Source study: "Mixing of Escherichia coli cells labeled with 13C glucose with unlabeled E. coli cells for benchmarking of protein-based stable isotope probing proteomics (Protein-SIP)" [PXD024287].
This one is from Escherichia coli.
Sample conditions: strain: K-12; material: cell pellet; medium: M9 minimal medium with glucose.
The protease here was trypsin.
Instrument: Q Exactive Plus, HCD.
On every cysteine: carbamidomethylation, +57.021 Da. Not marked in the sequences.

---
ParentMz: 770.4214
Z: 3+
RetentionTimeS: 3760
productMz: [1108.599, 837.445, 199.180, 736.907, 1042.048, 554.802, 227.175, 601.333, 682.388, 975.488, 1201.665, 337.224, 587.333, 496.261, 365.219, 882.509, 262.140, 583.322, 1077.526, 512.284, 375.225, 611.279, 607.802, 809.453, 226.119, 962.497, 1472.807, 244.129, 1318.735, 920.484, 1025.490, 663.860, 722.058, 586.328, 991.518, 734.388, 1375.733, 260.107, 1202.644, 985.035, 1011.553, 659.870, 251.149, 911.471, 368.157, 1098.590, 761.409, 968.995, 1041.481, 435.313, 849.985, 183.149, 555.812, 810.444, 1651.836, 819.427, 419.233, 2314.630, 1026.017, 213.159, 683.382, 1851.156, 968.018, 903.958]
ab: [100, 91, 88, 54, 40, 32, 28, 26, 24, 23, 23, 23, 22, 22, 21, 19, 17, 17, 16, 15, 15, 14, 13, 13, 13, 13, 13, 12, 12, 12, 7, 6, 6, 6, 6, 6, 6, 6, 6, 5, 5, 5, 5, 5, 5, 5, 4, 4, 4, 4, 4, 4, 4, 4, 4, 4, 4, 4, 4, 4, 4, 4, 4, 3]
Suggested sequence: LIDKTEHPGPLPETVVAHLDK
Probability correct: 99%
Molecular formula: C104H169N27O32 | Calculated monoisotopic mass: 2308.2427 Da | Precursor error: -0.1 ppm | Share of listed intensity explained: 75% | Backbone bonds with an ion: 13 of 20 | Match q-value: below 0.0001 | Protein: S-adenosylmethionine decarboxylase proenzyme (speD, P0A7F7) | Protein positions: 91-111 | Protein's organism: Escherichia coli | Residues whose order the peaks leave open: D3-K4, T5-H7, P8-G9, P10-L11, T14-V15, D20-K21
Assigned peaks:
  1108.599 y10
  837.445 b7
  199.180 a2
  736.907 y14++
  1042.048 y19++
  554.802 y10++
  227.175 b2
  601.333 b11++
  682.388 y6
  1201.665 b11
  496.261 b9++
  365.219 PGPL internal
  882.509 y8
  262.140 y2
  583.322 y5
  512.284 y4
  375.225 y3
  809.453 a7
  1472.807 y14
  244.129 y2-H2O
  1318.735 y12
  920.484 y17++
  991.518 b9
  1011.553 y9
  659.870 y12++
  251.149 HL internal
  911.471 y17-H2O++
  368.157 TEH internal
  1098.590 y20++
  819.427 b7-H2O
  419.233 b7++
  968.018 b18++